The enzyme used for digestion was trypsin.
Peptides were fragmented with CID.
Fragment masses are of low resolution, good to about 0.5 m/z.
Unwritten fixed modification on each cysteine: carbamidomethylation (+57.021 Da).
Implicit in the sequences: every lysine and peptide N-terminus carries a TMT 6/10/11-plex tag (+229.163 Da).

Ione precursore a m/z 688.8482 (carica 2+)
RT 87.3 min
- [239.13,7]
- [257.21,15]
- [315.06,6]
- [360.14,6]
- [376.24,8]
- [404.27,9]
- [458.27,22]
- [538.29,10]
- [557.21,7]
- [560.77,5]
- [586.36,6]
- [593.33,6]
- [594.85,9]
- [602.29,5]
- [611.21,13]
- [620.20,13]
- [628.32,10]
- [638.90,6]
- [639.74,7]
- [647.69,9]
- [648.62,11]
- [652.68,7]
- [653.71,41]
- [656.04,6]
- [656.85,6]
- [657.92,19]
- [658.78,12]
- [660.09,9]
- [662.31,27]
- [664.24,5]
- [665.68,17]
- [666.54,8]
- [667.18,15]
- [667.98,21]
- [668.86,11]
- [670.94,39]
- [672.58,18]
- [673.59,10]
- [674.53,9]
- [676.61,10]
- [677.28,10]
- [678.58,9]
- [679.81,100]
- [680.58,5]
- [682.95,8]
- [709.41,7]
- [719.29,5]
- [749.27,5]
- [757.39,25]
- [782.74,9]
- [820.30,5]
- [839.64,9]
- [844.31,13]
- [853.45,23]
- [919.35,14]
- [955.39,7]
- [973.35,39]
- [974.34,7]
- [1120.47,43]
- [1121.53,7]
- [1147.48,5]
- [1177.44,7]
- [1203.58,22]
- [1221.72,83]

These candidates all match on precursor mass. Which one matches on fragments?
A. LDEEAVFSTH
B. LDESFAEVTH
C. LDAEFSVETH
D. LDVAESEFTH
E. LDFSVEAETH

D
b and y ions with a match: 5 for A, 6 for B, 8 for C, 14 for D and 6 for E.

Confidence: confident, 99%
Assigned peaks: 239.13 (y2-H2O) | 257.21 (y2) | 315.06 (a1) | 404.27 (y3) | 458.27 (b2) | 557.21 (b3) | 602.29 (y5-H2O) | 620.20 (y5) | 628.32 (b4) | 679.81 (precursor-H2O²⁺) | 749.27 (y6) | 757.39 (b5) | 820.30 (y7) | 844.31 (b6) | 919.35 (y8) | 955.39 (b7-H2O) | 973.35 (b7) | 974.34 (b7 M+1) | 1120.47 (b8) | 1121.53 (b8 M+1) | 1203.58 (b9-H2O) | 1221.72 (b9)